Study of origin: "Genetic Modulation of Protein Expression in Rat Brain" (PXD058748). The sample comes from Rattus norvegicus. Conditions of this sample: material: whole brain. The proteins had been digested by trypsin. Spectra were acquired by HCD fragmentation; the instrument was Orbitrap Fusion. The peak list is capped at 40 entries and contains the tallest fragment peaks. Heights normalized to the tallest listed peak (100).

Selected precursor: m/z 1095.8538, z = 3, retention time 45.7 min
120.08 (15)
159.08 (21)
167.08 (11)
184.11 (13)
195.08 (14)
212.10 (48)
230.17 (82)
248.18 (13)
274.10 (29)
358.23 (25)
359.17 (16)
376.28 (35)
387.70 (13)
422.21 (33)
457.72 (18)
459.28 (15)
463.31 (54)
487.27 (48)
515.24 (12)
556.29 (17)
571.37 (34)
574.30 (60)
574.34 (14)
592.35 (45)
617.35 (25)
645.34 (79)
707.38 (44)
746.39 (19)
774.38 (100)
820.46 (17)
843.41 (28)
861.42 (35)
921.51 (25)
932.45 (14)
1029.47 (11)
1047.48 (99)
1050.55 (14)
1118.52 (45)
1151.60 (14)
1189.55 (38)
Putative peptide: [+229.1629]-GAESAESADAAIMNNDPNFTETIDESK[+229.1629]
Assignment confidence: very strong
Modifications: a TMT 6/10/11-plex tag on the N-terminus and a TMT 6/10/11-plex tag on K27
Molecular formula: C131[13C]8H219N33[15N]2O54S
Calculated monoisotopic mass: 3284.5396 Da
Mass error: -0.0 ppm
Matched intensity: 89%
Backbone bonds with an ion: 18 of 26
From protein: Contactin associated protein 2 (Cntnap2, A0A8I6GH02)
Protein positions: 1301-1327
Neutral mass: 3284.540 Da
Ion assignments: [(120.08, "imm(F)"), (159.08, "SA internal"), (184.11, "PN-CO internal"), (212.10, "PN internal"), (230.17, "whole tag"), (274.10, "SAD internal"), (358.23, "b2"), (359.17, "PNF internal"), (376.28, "y1"), (459.28, "a3"), (463.31, "y2"), (487.27, "b3"), (556.29, "b4-H2O"), (574.30, "b4"), (574.34, "y3-H2O"), (592.35, "y3"), (617.35, "a5"), (645.34, "b5"), (707.38, "y4"), (746.39, "y11-H2O^2"), (774.38, "b6"), (820.46, "y5"), (843.41, "b7-H2O"), (861.42, "b7"), (921.51, "y6"), (932.45, "b8"), (1029.47, "b9-H2O"), (1047.48, "b9"), (1050.55, "y7"), (1118.52, "b10"), (1151.60, "y8"), (1189.55, "b11")]